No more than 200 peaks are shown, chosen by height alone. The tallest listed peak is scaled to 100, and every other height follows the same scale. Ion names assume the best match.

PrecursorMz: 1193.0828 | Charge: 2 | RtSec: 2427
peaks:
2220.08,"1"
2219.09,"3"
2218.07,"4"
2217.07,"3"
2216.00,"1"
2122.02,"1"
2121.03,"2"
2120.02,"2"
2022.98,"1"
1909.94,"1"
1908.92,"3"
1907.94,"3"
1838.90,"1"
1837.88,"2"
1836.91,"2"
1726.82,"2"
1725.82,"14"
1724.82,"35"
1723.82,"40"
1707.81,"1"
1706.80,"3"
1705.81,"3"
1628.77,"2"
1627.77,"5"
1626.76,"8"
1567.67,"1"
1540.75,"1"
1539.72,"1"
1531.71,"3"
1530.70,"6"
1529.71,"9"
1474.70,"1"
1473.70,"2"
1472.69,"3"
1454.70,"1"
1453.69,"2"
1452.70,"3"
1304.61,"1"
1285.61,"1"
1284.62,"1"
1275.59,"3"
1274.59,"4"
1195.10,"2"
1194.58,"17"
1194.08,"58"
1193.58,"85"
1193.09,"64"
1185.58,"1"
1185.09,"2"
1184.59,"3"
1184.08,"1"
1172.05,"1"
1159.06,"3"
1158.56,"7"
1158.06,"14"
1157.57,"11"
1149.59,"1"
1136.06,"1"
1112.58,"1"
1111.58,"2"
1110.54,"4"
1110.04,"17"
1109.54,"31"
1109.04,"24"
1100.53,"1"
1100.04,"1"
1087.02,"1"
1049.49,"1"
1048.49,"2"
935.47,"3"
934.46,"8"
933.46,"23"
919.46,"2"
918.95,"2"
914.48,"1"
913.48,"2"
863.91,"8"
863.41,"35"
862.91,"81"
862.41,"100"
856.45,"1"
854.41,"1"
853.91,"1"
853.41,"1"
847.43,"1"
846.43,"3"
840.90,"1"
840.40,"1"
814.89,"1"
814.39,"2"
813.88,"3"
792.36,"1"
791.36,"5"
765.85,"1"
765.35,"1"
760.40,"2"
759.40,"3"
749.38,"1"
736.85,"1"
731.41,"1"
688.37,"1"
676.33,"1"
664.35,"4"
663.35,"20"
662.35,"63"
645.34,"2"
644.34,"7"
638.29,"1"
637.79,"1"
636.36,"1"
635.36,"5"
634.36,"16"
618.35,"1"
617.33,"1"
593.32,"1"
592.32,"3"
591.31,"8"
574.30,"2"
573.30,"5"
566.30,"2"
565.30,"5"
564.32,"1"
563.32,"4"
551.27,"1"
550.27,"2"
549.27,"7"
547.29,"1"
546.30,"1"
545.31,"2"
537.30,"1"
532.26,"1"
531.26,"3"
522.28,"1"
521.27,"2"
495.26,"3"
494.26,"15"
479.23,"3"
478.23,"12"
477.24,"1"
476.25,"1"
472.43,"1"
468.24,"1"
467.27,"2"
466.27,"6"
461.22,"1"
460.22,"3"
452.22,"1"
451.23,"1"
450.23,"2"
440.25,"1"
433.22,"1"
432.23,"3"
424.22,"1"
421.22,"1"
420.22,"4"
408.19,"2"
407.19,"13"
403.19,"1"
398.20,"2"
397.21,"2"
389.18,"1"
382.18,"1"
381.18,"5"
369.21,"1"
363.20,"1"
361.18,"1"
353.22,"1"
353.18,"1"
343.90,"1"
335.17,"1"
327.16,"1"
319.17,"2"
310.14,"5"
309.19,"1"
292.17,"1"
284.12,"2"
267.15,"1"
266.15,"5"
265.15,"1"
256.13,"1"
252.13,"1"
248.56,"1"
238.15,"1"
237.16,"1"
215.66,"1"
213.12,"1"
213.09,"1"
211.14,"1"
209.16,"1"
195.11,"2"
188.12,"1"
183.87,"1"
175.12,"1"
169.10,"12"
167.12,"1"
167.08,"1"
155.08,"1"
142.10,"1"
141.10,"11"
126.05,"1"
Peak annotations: a2 (141.10), a2 13C (142.10), internal PG (155.08), internal PP-CO (167.12), b2 (169.10), y1 (175.12), internal PP (195.11), internal LP (211.14), internal PD (213.09), a3 (238.15), internal GPT (256.13), b3 (266.15), b3 13C (267.15), internal PDA (284.12), internal PPP (292.17), internal PPD (310.14), y3 (319.17), internal PGPT (353.18), b4 (363.20), internal PPDA (381.18), internal PPDA 13C (382.18), internal PDAL (397.21), y4-NH3 (403.19), internal PPPD (407.19), internal PPPD 13C (408.19), y4 (420.22), y4 13C (421.22), a5 (450.23), a5 13C (451.23), b5-H2O (460.22), b5-H2O 13C (461.22), b5 (478.23), b5 13C (479.23), internal PPDAL (494.26), internal PPDAL 13C (495.26), a6 (521.27), a6 13C (522.28), b6-H2O (531.26), b6-H2O 13C (532.26), internal PPGPTP (547.29), b6 (549.27), b6 13C (550.27), b6 13C2 (551.27), internal PPPDAL (591.31), internal PPPDAL 13C (592.32), internal PPPDAL 13C2 (593.32), a7 (634.36), a7 13C (635.36), a7 13C2 (636.36), y12^2 (637.79), y12^2 13C (638.29), b7-H2O (644.34), b7-H2O 13C (645.34), b7 (662.35), b7 13C (663.35), b7 13C2 (664.35), a8 (731.41), y14^2 (736.85), y7 (749.38), b8 (759.40), b8 13C (760.40), y16^2 (813.88), y16^2 13C (814.39), y16^2 13C2 (814.89), y8 (846.43), y8 13C (847.43), y17-H2O^2 (853.41), y17-H2O^2 13C (853.91), y17-H2O^2 13C2 (854.41), b9 (856.45), y17^2 (862.41), y17^2 13C (862.91), y17^2 13C2 (863.41), y17^2 13C3 (863.91), b10 (913.48), b10 13C (914.48), y18^2 (918.95), y18^2 13C (919.46), y9 (933.46), y9 13C (934.46), y9 13C2 (935.47), y10 (1048.49), y10 13C (1049.49), y22-H2O^2 (1100.04), y22-H2O^2 13C (1100.53), y22^2 (1109.04), y22^2 13C (1109.54), y22^2 13C2 (1110.04), y22^2 13C3 (1110.54), b12 (1111.58), b12 13C (1112.58), y23^2 (1157.57), y23^2 13C (1158.06), y23^2 13C2 (1158.56), y23^2 13C3 (1159.06), prec-H2O^2 (1184.08), prec-H2O^2 13C (1184.59), prec-H2O^2 13C2 (1185.09), prec-H2O^2 13C3 (1185.58), prec^2 (1193.09), prec^2 13C (1193.58), prec^2 13C2 (1194.08), prec^2 13C3 (1194.58), y12 (1274.59), y12 13C (1275.59), b15 (1452.70), b15 13C (1453.69), b15 13C2 (1454.70), y14 (1472.69), y14 13C (1473.70), y14 13C2 (1474.70), y15 (1529.71), y15 13C (1530.70), y15 13C2 (1531.71), b16 (1539.72), y16 (1626.76), y16 13C (1627.77), y16 13C2 (1628.77), b18-H2O (1705.81), b18-H2O 13C (1706.80), b18-H2O 13C2 (1707.81), b18 (1723.82), b18 13C (1724.82), b18 13C2 (1725.82), b18 13C3 (1726.82), b19 (1836.91), y19 (1907.94), y20 (2022.98), y21 (2120.02), y21 13C (2121.03), y22 (2217.07), y22 13C (2218.07), y22 13C2 (2219.09), y22 13C3 (2220.08)
Sequence: APPPDALPPGPTPEDSPSLETGSR (99%)
Elemental formula: C103H161N27O38 | Theoretical neutral mass: 2384.1496 Da | Intensity explained: 94% | Cleavages seen: 20 of 23 | Protein match: Golgi reassembly-stacking protein 1 (GORASP1, Q9BQQ3) | Position in protein: 226-249 | Species: Homo sapiens | Observed mass: 2384.151 Da | Order taken from the database: P11-T12, P13-E14, G22-S23

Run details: Sample species: Homo sapiens. These are HCD spectra.